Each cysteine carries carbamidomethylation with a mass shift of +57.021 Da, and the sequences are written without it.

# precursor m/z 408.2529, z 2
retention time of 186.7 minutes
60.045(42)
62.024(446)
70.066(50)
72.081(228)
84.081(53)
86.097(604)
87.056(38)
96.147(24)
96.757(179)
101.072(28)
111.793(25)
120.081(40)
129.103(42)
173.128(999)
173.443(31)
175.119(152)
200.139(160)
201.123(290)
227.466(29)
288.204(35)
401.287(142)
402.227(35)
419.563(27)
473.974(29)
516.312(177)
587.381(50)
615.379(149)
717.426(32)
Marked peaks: {"y1": 175.12, "y2": 288.20, "y3": 401.29, "y4": 516.31, "y5": 615.38, "b2": 201.12, "a1": 60.05, "a2": 173.13, "immonium V": 72.08, "immonium L/I": 86.10}
Putative IDs: {"SIVDIIR": "confident"}
Chemical formula: C36H66N10O11
Calculated monoisotopic mass: 814.4913 Da
Intensity explained: 68%
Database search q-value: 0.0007
Observed mass: 814.491 Da
Residues the ladder does not order: S1-I2

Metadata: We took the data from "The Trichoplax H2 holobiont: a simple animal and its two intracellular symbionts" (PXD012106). The sample originates from Trichoplax sp. H2. Recorded for this sample: material: whole animals. Cleavage enzyme: trypsin. For these measurements the instrument was Q Exactive and fragmentation was done by HCD.